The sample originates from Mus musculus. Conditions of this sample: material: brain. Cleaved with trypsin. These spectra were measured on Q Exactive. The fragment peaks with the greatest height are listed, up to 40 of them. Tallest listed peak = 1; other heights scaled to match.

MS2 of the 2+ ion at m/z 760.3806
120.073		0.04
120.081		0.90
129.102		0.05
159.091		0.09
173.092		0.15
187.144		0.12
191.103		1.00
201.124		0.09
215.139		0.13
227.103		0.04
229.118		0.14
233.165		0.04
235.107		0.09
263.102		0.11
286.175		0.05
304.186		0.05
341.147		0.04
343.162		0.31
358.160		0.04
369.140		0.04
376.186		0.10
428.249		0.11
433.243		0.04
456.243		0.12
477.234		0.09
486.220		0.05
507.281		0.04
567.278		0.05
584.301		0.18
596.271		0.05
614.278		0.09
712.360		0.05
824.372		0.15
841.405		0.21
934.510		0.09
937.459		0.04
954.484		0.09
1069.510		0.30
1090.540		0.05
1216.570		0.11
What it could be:
* LDNLQQEIDFLTA, probability 90%
PTMs: none; Formula: C67H106N16O24; Calculated mass: 1518.7566 Da; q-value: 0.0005; From protein: Keratin, type II cytoskeletal 1 (KRT1, P04264); Protein positions: 305-317; Precursor neutral mass: 1518.747 Da; Residues whose order the peaks leave open: L1-D2, T12-A13
Explained peaks: 191.103 is y2; 120.081 is immonium F; 343.162 is b3; 1069.510 is b9; 841.405 is b7; 584.301 is b5; 173.092 is y2-H2O; 824.372 is b7-NH3; 229.118 is b2; 215.139 is int. LT; 187.144 is int. LT-CO; 456.243 is b4; 263.102 is int. DF; 428.249 is a4; 1216.570 is b10; 376.186 is int. IDF; 201.124 is a2; 235.107 is int. DF-CO; 477.234 is int. DFLT; 954.484 is b8; 286.175 is y3-H2O; 304.186 is y3; 486.220 is int. QEID; 567.278 is b5-NH3; 712.360 is b6; 358.160 is int. EID; 433.243 is y4-H2O; 937.459 is b8-NH3